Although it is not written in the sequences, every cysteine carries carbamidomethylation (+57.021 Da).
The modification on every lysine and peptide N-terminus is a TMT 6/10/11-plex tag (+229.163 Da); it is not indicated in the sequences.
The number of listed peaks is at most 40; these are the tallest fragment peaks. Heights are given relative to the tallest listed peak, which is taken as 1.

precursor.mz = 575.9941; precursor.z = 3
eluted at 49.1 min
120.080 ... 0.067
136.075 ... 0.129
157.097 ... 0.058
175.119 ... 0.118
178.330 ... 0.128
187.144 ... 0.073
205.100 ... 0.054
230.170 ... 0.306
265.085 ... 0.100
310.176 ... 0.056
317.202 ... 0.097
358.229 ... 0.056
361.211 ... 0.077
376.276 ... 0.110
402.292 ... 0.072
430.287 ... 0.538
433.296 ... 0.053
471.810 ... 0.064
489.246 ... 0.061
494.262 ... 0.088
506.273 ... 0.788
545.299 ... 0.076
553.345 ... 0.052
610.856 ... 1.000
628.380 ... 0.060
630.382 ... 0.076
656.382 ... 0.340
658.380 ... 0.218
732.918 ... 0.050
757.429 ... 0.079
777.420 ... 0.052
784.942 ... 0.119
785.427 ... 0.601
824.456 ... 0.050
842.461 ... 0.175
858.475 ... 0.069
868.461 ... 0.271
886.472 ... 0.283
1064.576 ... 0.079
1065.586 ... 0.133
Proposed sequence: QLNKYDPFSR, very strong, 99%
Chemical formula: C73[13C]8H126N18[15N]2O21 | Precursor mass error: -0.6 ppm | Backbone bonds with an ion: 6 of 9 | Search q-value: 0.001 | Species: Homo sapiens | Stretches of unproven order: L2-K4, P7-F8
Peaks accounted for: {"imm(F)": 120.080, "imm(Y)": 136.075, "y_1": 175.119, "whole tag": 230.170, "b_1": 358.229, "b_4++": 471.810, "y_4-NH3": 489.246, "y_4": 506.273, "b_5++": 553.345, "b_6++": 610.856, "b_8++": 732.918}

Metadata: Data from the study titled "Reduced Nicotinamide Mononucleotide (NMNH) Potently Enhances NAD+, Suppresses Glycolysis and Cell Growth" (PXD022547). The biological source of the sample is Homo sapiens. Recorded for this sample: material: cultured cells. Peptides were generated by digestion with trypsin. Measured on Orbitrap Fusion Lumos (HCD).